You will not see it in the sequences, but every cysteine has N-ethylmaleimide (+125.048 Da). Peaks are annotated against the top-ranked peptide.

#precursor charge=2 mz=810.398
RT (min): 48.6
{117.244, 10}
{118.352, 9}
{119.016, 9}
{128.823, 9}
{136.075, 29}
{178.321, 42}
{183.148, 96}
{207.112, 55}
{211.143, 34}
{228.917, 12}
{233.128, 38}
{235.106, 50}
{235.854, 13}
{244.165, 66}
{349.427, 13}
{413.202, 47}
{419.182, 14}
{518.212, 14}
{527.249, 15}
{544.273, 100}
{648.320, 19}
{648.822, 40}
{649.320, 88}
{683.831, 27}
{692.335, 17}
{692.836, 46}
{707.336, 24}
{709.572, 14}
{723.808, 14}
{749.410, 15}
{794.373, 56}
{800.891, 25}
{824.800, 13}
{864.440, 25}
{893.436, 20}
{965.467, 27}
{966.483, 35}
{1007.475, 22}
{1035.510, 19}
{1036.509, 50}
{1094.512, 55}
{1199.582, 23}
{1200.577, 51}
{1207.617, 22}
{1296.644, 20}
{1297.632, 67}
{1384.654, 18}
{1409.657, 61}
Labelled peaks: 136.075 is imm. Y; 183.148 is a2; 211.143 is b2; 413.202 is b4; 527.249 is y5-NH3; 544.273 is y5; 707.336 is y6; 794.373 is y7; 893.436 is y8; 1007.475 is y9; 1094.512 is y10; 1384.654 is b13-H2O; 1409.657 is y13
Top candidate: PISDLSNVSYPDNAK, probability 0.99
Modified residues: none
Intensity explained: 36%
Observed mass: 1618.781 Da

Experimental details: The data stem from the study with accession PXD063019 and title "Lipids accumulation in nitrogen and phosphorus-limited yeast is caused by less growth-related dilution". The study covers Yarrowia lipolytica and Rhodotorula toruloides. Recorded for this sample: strain: IFO0880; material: cells; method: label-free data-dependent acquisition, Orbitrap Fusion Lumos. Digestion protease: trypsin. The technique used to fragment the peptides was HCD.